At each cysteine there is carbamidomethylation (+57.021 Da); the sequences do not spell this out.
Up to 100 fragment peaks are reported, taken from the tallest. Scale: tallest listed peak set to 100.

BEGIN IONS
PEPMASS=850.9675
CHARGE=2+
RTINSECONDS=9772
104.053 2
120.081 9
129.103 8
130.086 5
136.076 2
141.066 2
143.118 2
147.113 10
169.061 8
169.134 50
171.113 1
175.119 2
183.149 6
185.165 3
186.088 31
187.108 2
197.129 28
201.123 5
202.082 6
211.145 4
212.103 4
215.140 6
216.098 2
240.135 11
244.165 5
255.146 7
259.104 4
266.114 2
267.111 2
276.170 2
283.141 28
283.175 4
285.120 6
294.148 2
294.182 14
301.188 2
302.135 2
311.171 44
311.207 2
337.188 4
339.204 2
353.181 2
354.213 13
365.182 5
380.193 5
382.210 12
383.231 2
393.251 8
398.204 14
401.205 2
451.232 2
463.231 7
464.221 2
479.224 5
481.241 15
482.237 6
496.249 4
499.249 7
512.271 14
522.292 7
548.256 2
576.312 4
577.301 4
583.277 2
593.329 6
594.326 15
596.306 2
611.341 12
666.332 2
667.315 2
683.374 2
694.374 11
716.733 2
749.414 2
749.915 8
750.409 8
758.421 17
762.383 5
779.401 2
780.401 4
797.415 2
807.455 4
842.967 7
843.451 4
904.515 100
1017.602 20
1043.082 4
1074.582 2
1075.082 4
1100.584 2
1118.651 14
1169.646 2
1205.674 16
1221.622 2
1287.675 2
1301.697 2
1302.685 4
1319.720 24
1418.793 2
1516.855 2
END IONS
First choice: ANPVNSTIPITAEVFK
Assignment confidence: 0.99
Competing matches: none
Mods: none | Formula: C77H125N19O24 | Calculated mass: 1699.9145 Da | Cleavages seen: 14 of 15 | Protein: Malate dehydrogenase, mitochondrial (MDH2, P40926) | Order not fixed by the main ion series: A1-N2
Annotated peaks: F immonium = 120.081, y1-H2O = 129.103, y1-NH3 = 130.086, y1 = 147.113, b2-NH3 = 169.061, internal PV-CO = 169.134, internal IP-CO = 183.149, b2 = 186.088, internal PV = 197.129, internal NS = 202.082, internal IP = 211.145, internal NP = 212.103, internal TI = 215.140, a3 = 255.146, b3-NH3 = 266.114, y2-H2O = 276.170, b3 = 283.141, y2 = 294.182, internal TAE = 302.135, internal NPV = 311.171, a4 = 354.213, b4-NH3 = 365.182, b4 = 382.210, internal PITA = 383.231, y3 = 393.251, internal PVNS = 398.204, internal TAEV = 401.205, b5-NH3 = 479.224, b5 = 496.249, internal PVNST = 499.249, internal PITAE = 512.271, y4 = 522.292, y5-NH3 = 576.312, b6 = 583.277, y5 = 593.329, internal PITAEV = 611.341, b7-H2O = 666.332, b7-NH3 = 667.315, y6 = 694.374, y14-H2O++ = 749.414, y14-NH3++ = 749.915, y14++ = 758.421, b8-H2O = 779.401, b8-NH3 = 780.401, b8 = 797.415, y7 = 807.455, y8 = 904.515, y9 = 1017.602, y10 = 1118.651, y11 = 1205.674, y12-H2O = 1301.697, y12-NH3 = 1302.685, y12 = 1319.720, y13 = 1418.793

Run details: In terms of species, the sample is from Homo sapiens. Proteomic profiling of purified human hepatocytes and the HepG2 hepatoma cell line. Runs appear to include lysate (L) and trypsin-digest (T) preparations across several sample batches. Fragment ions were generated by HCD.